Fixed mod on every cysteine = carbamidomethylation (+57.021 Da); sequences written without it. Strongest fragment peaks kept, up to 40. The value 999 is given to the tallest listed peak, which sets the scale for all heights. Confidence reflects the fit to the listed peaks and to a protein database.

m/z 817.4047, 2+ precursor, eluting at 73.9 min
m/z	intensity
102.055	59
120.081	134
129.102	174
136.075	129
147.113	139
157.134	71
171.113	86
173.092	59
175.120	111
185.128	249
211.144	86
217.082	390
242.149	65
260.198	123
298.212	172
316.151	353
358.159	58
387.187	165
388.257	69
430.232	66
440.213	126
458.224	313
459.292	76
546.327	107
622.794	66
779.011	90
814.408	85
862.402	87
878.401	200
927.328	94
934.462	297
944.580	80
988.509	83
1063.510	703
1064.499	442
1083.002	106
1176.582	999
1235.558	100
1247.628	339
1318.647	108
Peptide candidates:
#1 TDVAAIEDCLSAQIK [0.99]
Mods: only the fixed ones | Bonds covered: 11 of 14 | Order not shown by the fragments: T1-D2, D8-L10
Fragment assignments: y1 (147.113), y2 (260.198), y3 (388.257), y4 (459.292), y5 (546.327), y8 (934.462), y9 (1063.510), y10 (1176.582), y11 (1247.628), b2 (217.082), b3 (316.151), b4 (387.187), b5 (458.224), y1-18 (129.102), b5-18 (440.213), a5 (430.232), int AI-28 (157.134), int VA (171.113), int AI (185.128), int QI (242.149), int IED (358.159), E immonium (102.055)

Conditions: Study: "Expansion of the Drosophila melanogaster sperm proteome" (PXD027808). This one is from Drosophila melanogaster. Sperm in LDS buffer with reducing agent, 1D SDS-PAGE, in-gel trypsin digestion; nano C18 EASY-spray column, 120 min acetonitrile gradient; Q Exactive, data-dependent Top 20 MS/MS. Experimental condition: strain: w1118; material: sperm from seminal vesicles; time: 7 days old; medium: cornmeal medium. Cleavage enzyme: trypsin. MS instrument: Q Exactive.